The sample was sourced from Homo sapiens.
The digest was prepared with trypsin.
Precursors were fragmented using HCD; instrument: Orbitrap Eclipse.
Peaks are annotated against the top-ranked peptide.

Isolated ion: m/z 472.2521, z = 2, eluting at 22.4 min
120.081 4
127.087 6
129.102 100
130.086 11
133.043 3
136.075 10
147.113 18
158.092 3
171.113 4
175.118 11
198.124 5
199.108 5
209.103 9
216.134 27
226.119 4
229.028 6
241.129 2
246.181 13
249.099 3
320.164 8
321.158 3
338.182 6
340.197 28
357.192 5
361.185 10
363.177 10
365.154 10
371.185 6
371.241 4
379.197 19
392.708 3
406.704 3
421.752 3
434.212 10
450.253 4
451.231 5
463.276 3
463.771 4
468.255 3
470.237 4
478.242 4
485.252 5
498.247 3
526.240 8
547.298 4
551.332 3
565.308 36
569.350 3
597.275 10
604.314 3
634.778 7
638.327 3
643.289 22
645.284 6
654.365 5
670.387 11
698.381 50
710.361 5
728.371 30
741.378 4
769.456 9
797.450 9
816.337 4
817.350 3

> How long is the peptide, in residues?
Residues: 8.

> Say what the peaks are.
340.20 is y3 | 468.26 is y4 | 565.31 is y5 | 728.37 is y6 | 216.13 is b2 | 379.20 is b3 | 371.19 is b6++ | 406.70 is b7++ | 451.23 is y4-NH3 | 226.12 is y4-NH3++ | 198.12 is b2-H2O | 199.11 is b2-NH3 | 361.19 is b3-H2O | 363.18 is internal-PQH | 434.21 is internal-PQHA | 526.24 is internal-YPQH | 136.08 is Imm-Y

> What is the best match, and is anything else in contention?
SKYPQHAL [99%]

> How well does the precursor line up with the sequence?
Using the theoretical m/z of 472.2534, one obtains an error of -2.8 ppm.

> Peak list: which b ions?
b2, b3, b6 and b7.

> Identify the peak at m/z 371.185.
The annotation at m/z 371.185 is b6++, which stands for the first 6 residues (SKYPQH), charge 2+.

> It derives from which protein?
SRC kinase signaling inhibitor 1 (SRCIN1, Q9C0H9), residues 89 to 96.